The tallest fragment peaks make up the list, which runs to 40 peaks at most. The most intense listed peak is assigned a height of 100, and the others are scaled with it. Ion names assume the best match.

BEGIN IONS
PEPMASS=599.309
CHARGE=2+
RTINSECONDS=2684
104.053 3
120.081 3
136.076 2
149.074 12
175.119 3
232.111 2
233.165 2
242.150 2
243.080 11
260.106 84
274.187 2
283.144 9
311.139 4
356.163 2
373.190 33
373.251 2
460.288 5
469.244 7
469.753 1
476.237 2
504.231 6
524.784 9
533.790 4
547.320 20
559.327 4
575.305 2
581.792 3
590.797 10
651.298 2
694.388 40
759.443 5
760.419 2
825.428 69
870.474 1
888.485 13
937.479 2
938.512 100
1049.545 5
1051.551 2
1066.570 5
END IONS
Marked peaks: 175.12 y1 +R | 274.19 y2 +V | 373.25 y3 +V | 460.29 y4 +S | 547.32 y5 +S | 694.39 y6 +F | 825.43 y7 +M | 938.51 y8 +I | 1066.57 y9 +Q | 533.79 y9 2+ | 260.11 b2 +MQ | 373.19 b3 +I | 504.23 b4 +M | 651.30 b5 +F | 1049.55 y9-NH3 | 524.78 y9-H2O 2+ | 243.08 b2-NH3 | 356.16 b3-NH3 | 232.11 a2 | 476.24 a4 | 590.80 parent-NH3 2+ | 242.15 internal QI | 104.05 immonium M | 120.08 immonium F
Best candidate: MQIMFSSVVR
Probability: 99%
Elemental formula: C52H88N14O14S2; Bonds covered: 9 of 9; Measured neutral mass: 1196.603 Da; Order not fixed by the main ion series: none

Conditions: Ion dissociation was performed by HCD. Source: synthetic peptides.